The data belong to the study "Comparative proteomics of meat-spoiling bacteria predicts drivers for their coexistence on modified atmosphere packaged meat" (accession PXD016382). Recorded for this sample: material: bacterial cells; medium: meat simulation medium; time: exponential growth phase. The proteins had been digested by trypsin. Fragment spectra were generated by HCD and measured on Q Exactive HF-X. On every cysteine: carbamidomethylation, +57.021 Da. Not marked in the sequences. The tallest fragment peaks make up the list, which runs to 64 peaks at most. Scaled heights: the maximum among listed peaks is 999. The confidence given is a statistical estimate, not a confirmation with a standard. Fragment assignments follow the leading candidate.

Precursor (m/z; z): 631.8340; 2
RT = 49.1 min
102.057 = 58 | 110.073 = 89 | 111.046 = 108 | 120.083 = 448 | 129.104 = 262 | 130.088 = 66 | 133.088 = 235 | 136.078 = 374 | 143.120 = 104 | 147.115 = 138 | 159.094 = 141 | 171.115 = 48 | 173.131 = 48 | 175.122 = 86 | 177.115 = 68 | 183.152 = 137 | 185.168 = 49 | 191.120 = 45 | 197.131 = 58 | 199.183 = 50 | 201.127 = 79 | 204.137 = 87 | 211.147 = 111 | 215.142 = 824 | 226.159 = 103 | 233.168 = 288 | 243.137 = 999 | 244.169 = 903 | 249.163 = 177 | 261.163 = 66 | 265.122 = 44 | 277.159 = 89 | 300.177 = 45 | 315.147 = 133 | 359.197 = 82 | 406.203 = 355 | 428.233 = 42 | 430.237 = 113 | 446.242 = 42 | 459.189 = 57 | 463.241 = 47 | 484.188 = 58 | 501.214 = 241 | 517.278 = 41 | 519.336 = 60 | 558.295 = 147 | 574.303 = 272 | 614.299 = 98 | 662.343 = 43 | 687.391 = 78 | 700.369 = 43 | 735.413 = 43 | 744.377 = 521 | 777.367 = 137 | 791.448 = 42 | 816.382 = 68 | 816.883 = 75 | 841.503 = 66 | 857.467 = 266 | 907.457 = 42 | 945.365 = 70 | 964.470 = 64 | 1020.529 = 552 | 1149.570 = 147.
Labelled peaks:
m/z 102.057: Imm-E
m/z 129.104: y1-H2O
m/z 130.088: y1-NH3
m/z 136.078: Imm-Y
m/z 147.115: y1
m/z 159.094: Imm-W
m/z 215.142: a2
m/z 226.159: y2-H2O
m/z 243.137: b2
m/z 244.169: y2
m/z 249.163: internal YL-CO
m/z 277.159: internal YL
m/z 300.177: internal LW
m/z 315.147: internal WQ
m/z 359.197: y3
m/z 406.203: b3
m/z 428.233: internal LWQ
m/z 430.237: y4
m/z 463.241: internal YLW
m/z 501.214: internal WQAD
m/z 558.295: y5
m/z 744.377: y6
m/z 857.467: y7
m/z 1020.529: y8
m/z 1149.570: y9
Best candidate: IEYLWQADPK
Assignment confidence: 0.99
PTMs: none
Calculated mass: 1261.6343 Da
Precursor mass error: +15.2 ppm
Matched intensity: 65%
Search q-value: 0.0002
Observed mass: 1261.653 Da